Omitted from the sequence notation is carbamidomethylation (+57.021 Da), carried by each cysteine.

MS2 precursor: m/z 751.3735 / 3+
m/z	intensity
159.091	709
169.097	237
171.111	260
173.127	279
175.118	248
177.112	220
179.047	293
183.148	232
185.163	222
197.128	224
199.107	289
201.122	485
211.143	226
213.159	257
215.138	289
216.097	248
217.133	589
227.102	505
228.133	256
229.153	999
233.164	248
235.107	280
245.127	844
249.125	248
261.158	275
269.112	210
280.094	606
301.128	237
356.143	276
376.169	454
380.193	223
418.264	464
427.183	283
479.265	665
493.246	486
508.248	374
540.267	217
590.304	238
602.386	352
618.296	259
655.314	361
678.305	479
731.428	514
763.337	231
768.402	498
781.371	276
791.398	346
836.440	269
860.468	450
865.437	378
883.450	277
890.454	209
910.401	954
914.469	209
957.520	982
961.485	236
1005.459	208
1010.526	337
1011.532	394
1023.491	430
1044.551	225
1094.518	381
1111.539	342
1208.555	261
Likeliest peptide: FSVFHYEIANSPEEAISLAK
Assignment confidence: good, 90%
Other candidates: n/a
Modified residues: none | Mass error: -7.7 ppm | Matched intensity: 34% | Bond coverage: 12 of 19 | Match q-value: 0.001 | From protein: 14-3-3 protein sigma (SFN, P31947) | Protein positions: 176-195 | Precursor neutral mass: 2251.099 Da | Order taken from the database: F1-S2, V3-H5, A15-I16, S17-K20
Peak labels:
418.264,y4
602.386,y6
731.428,y7
860.468,y8
957.520,y9
479.265,y9(2+)
1044.551,y10
235.107,b2
618.296,b5
781.371,b6
910.401,b7
1023.491,b8
1094.518,b9
1208.555,b10
201.122,y2-NH3
590.304,a5
356.143,internal PEE
427.183,internal PEEA
540.267,internal PEEAI

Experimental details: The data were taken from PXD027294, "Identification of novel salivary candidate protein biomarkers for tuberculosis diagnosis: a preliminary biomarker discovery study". The sample originates from Homo sapiens. Sample conditions: material: saliva. The digest was prepared with trypsin. Spectra were acquired by HCD fragmentation; the instrument was Q Exactive.